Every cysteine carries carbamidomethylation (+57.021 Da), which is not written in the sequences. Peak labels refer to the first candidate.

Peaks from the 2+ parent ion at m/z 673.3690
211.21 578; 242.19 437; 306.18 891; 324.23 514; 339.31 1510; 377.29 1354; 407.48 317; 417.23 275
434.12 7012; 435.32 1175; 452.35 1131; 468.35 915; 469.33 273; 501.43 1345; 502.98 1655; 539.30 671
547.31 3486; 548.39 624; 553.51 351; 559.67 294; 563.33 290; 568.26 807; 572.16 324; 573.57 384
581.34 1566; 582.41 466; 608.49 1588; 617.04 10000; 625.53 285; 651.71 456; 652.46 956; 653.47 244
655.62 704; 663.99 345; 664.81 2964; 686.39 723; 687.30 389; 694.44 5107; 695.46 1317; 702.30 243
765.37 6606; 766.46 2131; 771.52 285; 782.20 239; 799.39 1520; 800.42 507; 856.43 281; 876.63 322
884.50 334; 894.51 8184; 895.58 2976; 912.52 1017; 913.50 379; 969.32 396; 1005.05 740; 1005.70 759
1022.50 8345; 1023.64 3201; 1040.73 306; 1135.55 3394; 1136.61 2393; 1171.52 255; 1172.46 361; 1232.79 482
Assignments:
* 452.35 = y4
* 1232.79 = y12
* 617.04 = y12++
* 468.35 = b5
* 894.51 = b9
* 434.12 = y4-H2O
* 563.33 = y5-NH3
* 876.63 = b9-H2O
* 435.32 = y4-H2O isotope
* 469.33 = b5 isotope
* 895.58 = b9 isotope
Assignment: LILAGNALQSDSK[Oxidation] 0.55

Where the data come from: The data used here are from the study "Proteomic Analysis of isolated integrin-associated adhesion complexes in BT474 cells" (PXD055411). The biological source of the sample is Homo sapiens. Sample conditions: strain: BT474; material: isolated integrin-associated adhesion complexes. Instrument used: LTQ FT. Low-resolution MS/MS; allow 0.5 m/z on fragment masses.